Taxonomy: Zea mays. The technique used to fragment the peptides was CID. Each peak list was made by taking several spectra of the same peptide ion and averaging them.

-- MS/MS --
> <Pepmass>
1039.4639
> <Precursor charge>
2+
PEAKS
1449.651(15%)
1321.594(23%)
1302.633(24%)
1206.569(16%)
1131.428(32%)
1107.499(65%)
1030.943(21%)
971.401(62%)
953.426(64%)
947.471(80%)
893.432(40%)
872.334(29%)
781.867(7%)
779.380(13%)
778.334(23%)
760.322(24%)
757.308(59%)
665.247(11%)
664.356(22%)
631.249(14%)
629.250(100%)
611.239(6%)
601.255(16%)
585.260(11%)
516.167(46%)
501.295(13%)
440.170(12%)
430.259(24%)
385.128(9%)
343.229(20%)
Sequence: GDPDMLQDVC(+57.02)PADYASPVK
Match probability: 0.99
Mods: carbamidomethylation on C10
Calculated monoisotopic mass: 2076.9132 Da
Share of listed intensity explained: 84%
Annotated peaks:
629.250 → b6
947.471 → y9
1107.499 → y10
953.426 → y17^2+
971.401 → b9
757.308 → b7
516.167 → b5
1131.428 → b10
872.334 → b8
430.259 → y4
1321.594 → y12
664.356 → y6
1030.943 → precursor-NH3^2+
343.229 → y3
1206.569 → y11
601.255 → a6
1449.651 → y13
501.295 → y5
779.380 → y7
585.260 → internal PDMLQ
385.128 → b4
781.867 → y14^2+
611.239 → b6-H2O